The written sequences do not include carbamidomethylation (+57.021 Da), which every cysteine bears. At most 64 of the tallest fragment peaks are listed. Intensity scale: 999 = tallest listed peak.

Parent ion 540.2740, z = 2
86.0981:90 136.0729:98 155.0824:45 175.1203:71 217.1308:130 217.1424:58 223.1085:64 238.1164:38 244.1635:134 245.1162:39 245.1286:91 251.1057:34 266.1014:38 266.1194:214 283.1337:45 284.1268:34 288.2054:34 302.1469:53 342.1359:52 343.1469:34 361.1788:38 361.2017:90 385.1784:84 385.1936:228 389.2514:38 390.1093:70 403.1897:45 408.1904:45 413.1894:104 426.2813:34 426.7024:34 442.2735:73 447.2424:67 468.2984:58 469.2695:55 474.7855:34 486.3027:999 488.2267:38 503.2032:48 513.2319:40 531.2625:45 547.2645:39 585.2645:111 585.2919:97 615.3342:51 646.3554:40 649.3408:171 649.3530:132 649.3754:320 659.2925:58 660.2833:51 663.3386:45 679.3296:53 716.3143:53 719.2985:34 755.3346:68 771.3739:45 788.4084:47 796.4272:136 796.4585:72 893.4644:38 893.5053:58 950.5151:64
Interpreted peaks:
| m/z | ion |
|---|---|
| 175.1203 | y1 |
| 288.2054 | y2 |
| 389.2514 | y3 |
| 486.3027 | y4 |
| 649.3754 | y5 |
| 796.4272 | y6 |
| 893.5053 | y7 |
| 447.2424 | y7++ |
| 950.5151 | y8 |
| 284.1268 | b3 |
| 468.2984 | y4-H2O |
| 469.2695 | y4-NH3 |
| 266.1194 | b3-H2O |
| 413.1894 | b4-H2O |
| 155.0824 | GP internal |
| 245.1286 | PF internal |
| 86.0981 | Imm-L/I |
| 136.0729 | Imm-Y |
Best hit: EGPFYPTLR - 99%
Mods: none
Formula: C51H74N12O14
Calculated monoisotopic mass: 1078.5447 Da
Error: -10.5 ppm
Bonds covered: 8 of 8
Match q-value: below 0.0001
Species: Homo sapiens
Neutral mass: 1078.533 Da

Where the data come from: The biological source of the sample is Homo sapiens. Shotgun proteome profiling of a human induced pluripotent stem cell line using a long monolithic silica C18 column without prefractionation. Replicate injections were measured to build a protein database; no experimental comparison is designed. Proteolysis was carried out with trypsin. The instrument was TripleTOF 5600.